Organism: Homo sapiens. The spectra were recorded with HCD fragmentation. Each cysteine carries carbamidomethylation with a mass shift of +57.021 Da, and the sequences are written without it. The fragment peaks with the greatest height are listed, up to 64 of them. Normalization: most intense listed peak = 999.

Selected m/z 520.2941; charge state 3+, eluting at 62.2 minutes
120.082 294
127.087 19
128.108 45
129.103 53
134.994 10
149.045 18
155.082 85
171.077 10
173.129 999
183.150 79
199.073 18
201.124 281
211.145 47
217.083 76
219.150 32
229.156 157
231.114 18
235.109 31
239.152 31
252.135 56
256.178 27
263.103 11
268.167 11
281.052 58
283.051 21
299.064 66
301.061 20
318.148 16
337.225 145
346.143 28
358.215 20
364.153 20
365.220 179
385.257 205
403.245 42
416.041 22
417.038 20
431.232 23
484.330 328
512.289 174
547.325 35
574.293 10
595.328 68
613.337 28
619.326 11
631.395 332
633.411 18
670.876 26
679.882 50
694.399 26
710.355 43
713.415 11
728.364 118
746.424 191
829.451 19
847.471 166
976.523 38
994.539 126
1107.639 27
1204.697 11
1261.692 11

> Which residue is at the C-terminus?
Residue: leucine or isoleucine (L/I).

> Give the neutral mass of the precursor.
1557.860 Da, the result of (m/z minus 1.00728) times 3.

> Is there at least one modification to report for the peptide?
The answer is no.

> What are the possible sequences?
TVPGPLFTDFVRPL
Confidence: very strong, 99%

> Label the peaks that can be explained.
| m/z | ion |
|---|---|
| 120.082 | immonium F |
| 127.087 | int PG-CO |
| 155.082 | int PG |
| 173.129 | a2+ |
| 199.073 | int TD-H2O |
| 201.124 | b2+ |
| 211.145 | y2-H2O+ |
| 217.083 | int TD |
| 229.156 | y2+ |
| 235.109 | int DF-CO |
| 252.135 | int PGP |
| 256.178 | int VR |
| 263.103 | int DF |
| 268.167 | int GPL |
| 346.143 | int FTD-H2O |
| 358.215 | int PLF |
| 364.153 | int FTD |
| 365.220 | int PGPL |
| 385.257 | y3+ |
| 403.245 | int FVR |
| 484.330 | y4+ |
| 512.289 | int PGPLF |
| 547.325 | b6-H2O+ |
| 574.293 | int PLFTD |
| 613.337 | int PGPLFT |
| 631.395 | y5+ |
| 670.876 | y12-H2O++ |
| 679.882 | y12++ |
| 694.399 | b7-H2O+ |
| 746.424 | y6+ |
| 847.471 | y7+ |
| 976.523 | y8-H2O+ |
| 994.539 | y8+ |
| 1261.692 | y11+ |

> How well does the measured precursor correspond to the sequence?
From the calculated m/z, 520.2924, an error of +3.2 ppm follows.

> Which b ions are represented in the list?
b2.

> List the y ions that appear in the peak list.
y2, y3, y4, y5, y6, y7, y8, y11 and y12.

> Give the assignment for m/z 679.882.
The signal at m/z 679.882 corresponds to y12++, namely the last 12 residues (PGPLFTDFVRPL), charge 2+.